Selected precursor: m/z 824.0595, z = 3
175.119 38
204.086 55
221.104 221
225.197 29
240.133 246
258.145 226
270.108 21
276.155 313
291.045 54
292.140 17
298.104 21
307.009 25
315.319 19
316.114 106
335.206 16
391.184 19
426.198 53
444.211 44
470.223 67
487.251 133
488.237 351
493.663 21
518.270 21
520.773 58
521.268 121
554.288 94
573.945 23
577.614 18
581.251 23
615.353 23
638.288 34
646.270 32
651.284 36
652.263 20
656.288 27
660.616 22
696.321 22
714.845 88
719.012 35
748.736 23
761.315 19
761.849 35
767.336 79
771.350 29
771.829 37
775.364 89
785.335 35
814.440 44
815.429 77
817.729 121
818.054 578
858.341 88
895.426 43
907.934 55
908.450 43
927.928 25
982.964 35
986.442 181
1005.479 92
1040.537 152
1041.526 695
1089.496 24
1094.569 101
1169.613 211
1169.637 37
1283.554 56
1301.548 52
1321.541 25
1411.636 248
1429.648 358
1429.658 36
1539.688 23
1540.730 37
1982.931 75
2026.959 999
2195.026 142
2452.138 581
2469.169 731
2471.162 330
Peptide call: EGEKPDEKESGDKPEAQKPN[Deamidated]EK (good, 95%)
Modifications: deamidation on N20
Theoretical neutral mass: 2469.1507 Da
Error: +2.4 ppm
Source protein: Hypoxia up-regulated protein 1 (Hyou1, Q9JKR6)
Species: Mus musculus
Observed mass: 2469.157 Da
Order not shown by the fragments: E1-E3, P5-D6, K8-E9, S10-D12, P14-E15, A16-Q17, E21-K22
Explained peaks: 258.15: y2-18, 276.16: y2, 298.10: b3-18, 316.11: b3, 391.18: y3, 426.20: b4-18, 444.21: b4, 470.22: y4-18, 488.24: y4, 521.27: y9^2, 638.29: b6-18, 651.28: b12^2, 656.29: b6, 714.85: y13^2, 785.34: b7, 815.43: y7, 818.05: prec-18^3, 895.43: b8-18, 907.93: y16^2, 927.93: b17^2, 982.96: b18-18^2, 1005.48: y18-17^2, 1041.53: y9, 1089.50: b20-17^2, 1169.61: y10, 1283.55: b12-18, 1301.55: b12, 1411.64: b13-18, 1429.65: b13, 1540.73: y14-17, 1982.93: b18, 2026.96: y18, 2195.03: b20

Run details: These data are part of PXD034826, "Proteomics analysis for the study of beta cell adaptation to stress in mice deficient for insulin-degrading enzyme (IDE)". This one is from Mus musculus. The sample: strain: NOD; material: pancreatic islets. The enzyme used for digestion was trypsin. Instrument used: timsTOF. Peaks come from MaxQuant's processed lists, in which most multiply charged fragments are given as 1+.